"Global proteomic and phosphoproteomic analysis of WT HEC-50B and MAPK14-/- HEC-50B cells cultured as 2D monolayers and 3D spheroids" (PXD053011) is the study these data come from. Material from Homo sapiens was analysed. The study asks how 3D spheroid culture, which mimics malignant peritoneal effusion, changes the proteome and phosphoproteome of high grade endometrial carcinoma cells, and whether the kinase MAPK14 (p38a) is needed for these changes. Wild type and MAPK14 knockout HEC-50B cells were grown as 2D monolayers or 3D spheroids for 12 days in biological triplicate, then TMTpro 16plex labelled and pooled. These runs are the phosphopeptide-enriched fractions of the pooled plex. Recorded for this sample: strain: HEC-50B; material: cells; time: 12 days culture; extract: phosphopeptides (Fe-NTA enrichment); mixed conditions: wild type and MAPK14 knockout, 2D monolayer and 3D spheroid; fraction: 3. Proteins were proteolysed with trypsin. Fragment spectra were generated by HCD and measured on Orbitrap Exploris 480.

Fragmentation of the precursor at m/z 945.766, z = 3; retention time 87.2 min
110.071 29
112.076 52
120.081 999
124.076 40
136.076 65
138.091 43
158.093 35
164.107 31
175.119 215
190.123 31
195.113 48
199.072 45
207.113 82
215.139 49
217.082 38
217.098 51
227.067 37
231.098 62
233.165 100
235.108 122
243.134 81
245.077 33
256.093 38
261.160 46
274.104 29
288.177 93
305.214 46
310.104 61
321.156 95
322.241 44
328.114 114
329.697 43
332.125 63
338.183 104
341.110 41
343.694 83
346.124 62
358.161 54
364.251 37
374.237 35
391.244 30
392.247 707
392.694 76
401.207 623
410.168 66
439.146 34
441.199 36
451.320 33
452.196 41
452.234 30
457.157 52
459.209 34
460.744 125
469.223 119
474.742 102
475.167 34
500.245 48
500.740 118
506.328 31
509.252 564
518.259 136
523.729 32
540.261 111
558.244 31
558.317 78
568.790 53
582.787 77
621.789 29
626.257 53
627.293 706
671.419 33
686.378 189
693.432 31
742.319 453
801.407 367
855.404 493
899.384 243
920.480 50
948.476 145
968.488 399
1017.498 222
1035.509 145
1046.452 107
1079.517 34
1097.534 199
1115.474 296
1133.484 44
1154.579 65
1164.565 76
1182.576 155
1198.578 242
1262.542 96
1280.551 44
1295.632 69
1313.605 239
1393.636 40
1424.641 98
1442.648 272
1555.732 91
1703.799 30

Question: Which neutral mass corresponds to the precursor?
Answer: Multiplying (m/z − 1.00728) by 3 gives a neutral mass of 2834.276 Da.

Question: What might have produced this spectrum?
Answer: [+304.2071]-SPS[+79.9663]QDFSFIEDTEILDSAMYR [0.95]

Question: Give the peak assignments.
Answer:
* 120.081 = Imm-F
* 136.076 = Imm-Y
* 158.093 = y1-NH3
* 175.119 = y1
* 199.072 = DT-H2O internal
* 207.113 = FS-CO internal
* 215.139 = IE-CO internal
* 217.082 = DT internal
* 217.098 = FS-H2O internal
* 227.067 = ED-H2O internal
* 231.098 = TE internal
* 233.165 = FI-CO internal
* 235.108 = FS internal
* 243.134 = IE internal
* 245.077 = ED internal
* 256.093 = DSA-H2O internal
* 261.160 = FI internal
* 274.104 = DSA internal
* 305.214 = whole tag
* 321.156 = y2-NH3
* 328.114 = EDT-H2O internal
* 338.183 = y2
* 346.124 = EDT internal
* 358.161 = IED internal
* 364.251 = a1
* 392.247 = b1
* 452.196 = y3-NH3
* 459.209 = IEDT internal
* 469.223 = y3
* 475.167 = EDTE internal
* 540.261 = y4
* 558.317 = b3-H3PO4
* 627.293 = y5
* 686.378 = b4-H3PO4
* 742.319 = y6
* 801.407 = b5-H3PO4
* 855.404 = y7
* 899.384 = b5
* 948.476 = b6-H3PO4
* 968.488 = y8
* 1035.509 = b7-H3PO4
* 1046.452 = b6
* 1079.517 = y9-H2O
* 1097.534 = y9
* 1115.474 = b7-H2O
* 1133.484 = b7
* 1182.576 = b8-H3PO4
* 1198.578 = y10
* 1262.542 = b8-H2O
* 1280.551 = b8
* 1313.605 = y11
* 1393.636 = b9
* 1424.641 = y12-H2O
* 1442.648 = y12
* 1555.732 = y13

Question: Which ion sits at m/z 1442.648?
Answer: The peak at m/z 1442.648 is the ion y12, which here means the last 12 residues (EDTEILDSAMYR), charge 1+.

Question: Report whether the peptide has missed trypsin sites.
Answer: No missed cleavages.

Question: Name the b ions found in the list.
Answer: b1, b5, b6, b7, b8 and b9.

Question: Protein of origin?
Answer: 182 kDa tankyrase-1-binding protein (TNKS1BP1, Q9C0C2), residues 1552 to 1572.